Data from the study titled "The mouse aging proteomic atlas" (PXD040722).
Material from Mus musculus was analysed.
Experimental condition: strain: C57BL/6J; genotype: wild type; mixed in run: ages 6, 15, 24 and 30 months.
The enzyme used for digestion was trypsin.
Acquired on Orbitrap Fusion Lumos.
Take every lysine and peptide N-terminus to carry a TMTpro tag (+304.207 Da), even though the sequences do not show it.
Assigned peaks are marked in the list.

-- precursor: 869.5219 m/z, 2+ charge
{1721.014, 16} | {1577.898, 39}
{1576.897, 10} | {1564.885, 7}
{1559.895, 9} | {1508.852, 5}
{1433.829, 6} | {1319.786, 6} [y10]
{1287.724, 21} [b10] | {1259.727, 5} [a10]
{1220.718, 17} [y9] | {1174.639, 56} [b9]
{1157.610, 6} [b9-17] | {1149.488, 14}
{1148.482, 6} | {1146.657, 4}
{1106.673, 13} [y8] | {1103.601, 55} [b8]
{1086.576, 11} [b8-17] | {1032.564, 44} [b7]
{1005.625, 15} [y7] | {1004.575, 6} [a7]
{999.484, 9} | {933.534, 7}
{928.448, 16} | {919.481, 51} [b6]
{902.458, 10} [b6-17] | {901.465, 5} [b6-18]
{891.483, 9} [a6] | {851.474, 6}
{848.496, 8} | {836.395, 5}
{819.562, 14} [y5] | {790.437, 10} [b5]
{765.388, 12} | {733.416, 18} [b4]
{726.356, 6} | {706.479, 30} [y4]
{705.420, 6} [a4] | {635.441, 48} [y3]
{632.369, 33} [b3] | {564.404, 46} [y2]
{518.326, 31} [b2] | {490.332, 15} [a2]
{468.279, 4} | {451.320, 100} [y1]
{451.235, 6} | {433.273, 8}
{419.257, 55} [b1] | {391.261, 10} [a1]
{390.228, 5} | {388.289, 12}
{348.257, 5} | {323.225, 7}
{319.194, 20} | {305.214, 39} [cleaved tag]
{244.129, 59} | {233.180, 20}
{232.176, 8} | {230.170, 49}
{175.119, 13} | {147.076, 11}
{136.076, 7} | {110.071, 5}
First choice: NVNTGELAAIK, secure
Elemental formula: C64[13C]14H134N16[15N]4O23; Theoretical neutral mass: 1737.0282 Da; Intensity explained: 65%; Backbone bonds with an ion: 10 of 10; Protein: Mitogen-activated protein kinase kinase kinase kinase 3 (Map4k3, Q99JP0); Protein positions: 35-45; Species: Mus musculus; Residues whose order the peaks leave open: none